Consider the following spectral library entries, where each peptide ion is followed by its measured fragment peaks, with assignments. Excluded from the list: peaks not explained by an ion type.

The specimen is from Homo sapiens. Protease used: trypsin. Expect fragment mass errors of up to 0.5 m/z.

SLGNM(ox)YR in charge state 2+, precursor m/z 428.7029
173.03   29 "a2"
175.02   6 "y1"
200.96   17 "b2"
258.13   2 "b3"
328.57   7 "y5(2+)"
338.11   5 "y2"
419.91   39 "prec-H2O(2+)"
502.30   9 "b5-NH3"
519.12   2 "b5"
599.32   5 "y4"
600.33   2 "y4 iso1"
656.24   100 "y5"
657.23   25 "y5 iso1"
682.39   7 "b6"
683.38   4 "b6 iso1"
Confidence: secure, 99%